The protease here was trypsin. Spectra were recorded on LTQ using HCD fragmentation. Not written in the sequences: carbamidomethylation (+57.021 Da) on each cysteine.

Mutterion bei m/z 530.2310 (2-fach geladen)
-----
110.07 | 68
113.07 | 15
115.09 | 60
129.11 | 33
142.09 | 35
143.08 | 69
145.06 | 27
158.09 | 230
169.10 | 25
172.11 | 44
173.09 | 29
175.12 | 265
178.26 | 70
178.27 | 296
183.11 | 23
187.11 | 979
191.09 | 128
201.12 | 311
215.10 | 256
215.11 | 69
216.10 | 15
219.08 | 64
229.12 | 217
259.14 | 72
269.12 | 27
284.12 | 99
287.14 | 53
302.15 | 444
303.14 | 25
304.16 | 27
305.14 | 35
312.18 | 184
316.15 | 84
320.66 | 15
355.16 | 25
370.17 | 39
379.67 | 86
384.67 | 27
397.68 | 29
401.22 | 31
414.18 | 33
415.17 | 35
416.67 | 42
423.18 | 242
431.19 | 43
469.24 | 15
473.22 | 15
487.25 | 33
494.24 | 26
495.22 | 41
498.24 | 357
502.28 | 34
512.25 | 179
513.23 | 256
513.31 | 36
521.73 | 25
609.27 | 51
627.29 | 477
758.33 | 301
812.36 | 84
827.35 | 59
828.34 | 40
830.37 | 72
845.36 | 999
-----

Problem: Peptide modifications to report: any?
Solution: Nope.

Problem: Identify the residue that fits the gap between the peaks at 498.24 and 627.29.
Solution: The two peaks differ by 129.05; this matches glutamate (E), residue mass 129.04.

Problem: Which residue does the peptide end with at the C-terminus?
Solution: Arginine [R].

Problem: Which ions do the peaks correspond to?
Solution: y1 (175.12) | y2 (312.18) | y4 (498.24) | y5 (627.29) | y6 (758.33) | y6++ (379.67) | y7 (845.36) | y7++ (423.18) | b2 (215.10) | y1-NH3 (158.09) | y5-H2O (609.27) | y5-H2O++ (305.14) | y7-H2O (827.35) | y7-NH3 (828.34) | y7-H2O++ (414.18) | b3-H2O (284.12) | b4-H2O (415.17) | a2 (187.11) | SM-CO internal (191.09) | SM internal (219.08) | immonium H (110.07)

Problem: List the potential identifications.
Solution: DVSMEGEHR
Reliability: 0.99

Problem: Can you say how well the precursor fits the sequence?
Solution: That is an error of +2.2 ppm, since the calculated m/z is 530.2298.

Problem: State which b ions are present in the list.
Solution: b2.

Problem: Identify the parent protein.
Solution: phosphoenolpyruvate--protein phosphotransferase (ptsP, Q2K3T0), residues 240 to 248.